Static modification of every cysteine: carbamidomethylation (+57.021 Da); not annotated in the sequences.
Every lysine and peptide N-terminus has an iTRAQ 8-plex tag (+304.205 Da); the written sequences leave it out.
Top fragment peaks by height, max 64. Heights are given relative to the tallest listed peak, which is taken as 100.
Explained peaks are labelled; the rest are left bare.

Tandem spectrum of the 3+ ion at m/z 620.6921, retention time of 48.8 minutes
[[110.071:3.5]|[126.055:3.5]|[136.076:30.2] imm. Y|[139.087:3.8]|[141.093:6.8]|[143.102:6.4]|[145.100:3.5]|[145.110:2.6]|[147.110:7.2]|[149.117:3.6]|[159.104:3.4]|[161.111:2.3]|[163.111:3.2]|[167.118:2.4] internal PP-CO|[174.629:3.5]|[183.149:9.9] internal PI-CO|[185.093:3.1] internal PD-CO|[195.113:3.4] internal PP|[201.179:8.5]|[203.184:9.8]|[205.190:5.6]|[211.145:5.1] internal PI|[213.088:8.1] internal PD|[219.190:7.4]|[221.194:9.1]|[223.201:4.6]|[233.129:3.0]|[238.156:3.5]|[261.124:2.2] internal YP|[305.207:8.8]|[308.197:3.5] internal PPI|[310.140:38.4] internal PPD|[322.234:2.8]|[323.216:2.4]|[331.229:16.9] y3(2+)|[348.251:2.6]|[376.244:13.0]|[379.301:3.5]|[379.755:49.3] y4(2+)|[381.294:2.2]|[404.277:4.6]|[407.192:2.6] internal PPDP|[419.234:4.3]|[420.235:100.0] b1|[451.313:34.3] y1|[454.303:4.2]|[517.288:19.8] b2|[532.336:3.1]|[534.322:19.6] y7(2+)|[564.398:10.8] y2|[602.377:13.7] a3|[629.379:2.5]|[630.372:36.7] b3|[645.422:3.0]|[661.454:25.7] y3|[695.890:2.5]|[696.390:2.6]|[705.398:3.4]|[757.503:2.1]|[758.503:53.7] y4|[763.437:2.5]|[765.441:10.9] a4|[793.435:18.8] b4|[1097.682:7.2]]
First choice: DPIYPPDPPIK - near certain
PTMs: only the fixed ones | Formula: C74[13C]14H138N18[15N]2O23 | Calculated mass: 1859.0654 Da | Error: -5.9 ppm | Matched intensity: 74% | Bonds covered: 8 of 10 | Residues whose order the peaks leave open: P5-D7

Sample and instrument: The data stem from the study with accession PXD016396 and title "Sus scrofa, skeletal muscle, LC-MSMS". Biological source: Sus scrofa domesticus. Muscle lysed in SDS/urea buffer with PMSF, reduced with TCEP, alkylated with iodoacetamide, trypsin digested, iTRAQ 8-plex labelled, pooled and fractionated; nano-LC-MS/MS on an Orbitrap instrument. Sample conditions: run type: fraction series; strain: Duroc x Landrace x Large White crossbred; material: longissimus dorsi skeletal muscle; multiplexed diets: control (1.31% lysine), lysine deficiency (0.83% lysine), lysine rescue, pooled reference; fraction: 10. Digested with trypsin. Mass spectrometer Orbitrap Fusion, fragmentation HCD.